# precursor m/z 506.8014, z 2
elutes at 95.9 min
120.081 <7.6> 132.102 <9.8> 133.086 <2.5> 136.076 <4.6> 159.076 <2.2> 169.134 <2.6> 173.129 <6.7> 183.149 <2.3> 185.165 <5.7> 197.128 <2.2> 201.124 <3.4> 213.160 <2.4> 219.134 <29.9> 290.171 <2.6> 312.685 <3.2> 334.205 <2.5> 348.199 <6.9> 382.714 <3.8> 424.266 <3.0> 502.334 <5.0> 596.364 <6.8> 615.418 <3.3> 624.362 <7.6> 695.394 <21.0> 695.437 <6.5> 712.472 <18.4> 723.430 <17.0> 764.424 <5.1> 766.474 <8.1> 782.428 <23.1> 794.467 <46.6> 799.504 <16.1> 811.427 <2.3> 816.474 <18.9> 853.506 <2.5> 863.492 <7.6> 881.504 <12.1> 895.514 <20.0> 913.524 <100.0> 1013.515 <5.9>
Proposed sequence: VPARWLASL
Probability: 99%
PTMs: none
Theoretical neutral mass: 1011.5866 Da
Precursor error: +1.7 ppm
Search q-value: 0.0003
From protein: WD repeat-containing protein 81 (WDR81, Q562E7)
Residues: 58-66
Organism: Homo sapiens
Observed mass: 1011.588 Da
Explained peaks:
mz,ion
913.524,y8
794.467,b7
219.134,y2
695.394,internal PARWLA
895.514,y8-H2O
816.474,y7
723.430,b6
881.504,b8
132.102,y1
766.474,a7
624.362,internal PARWL
863.492,b8-H2O
695.437,a6
201.124,y2-H2O
424.266,b4
169.134,a2
290.171,y3
853.506,a8
197.128,b2
159.076,internal AS
Likely interfering peptide: VLSPILTRL, charge 2, m/z 506.33; its peaks: b2 213.160, y4 502.334, y5 615.418, y6 712.472, y7 799.504

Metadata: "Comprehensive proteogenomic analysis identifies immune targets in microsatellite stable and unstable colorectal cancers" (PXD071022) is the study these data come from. Sample species: Homo sapiens. Sample conditions: material: primary tumor tissue (colon); clinical group: colorectal adenocarcinoma; extract: HLA class I peptides (W6/32 immunoprecipitation). The peptides under study were measured in the absence of a protease digestion step. The instrument was Orbitrap Ascend.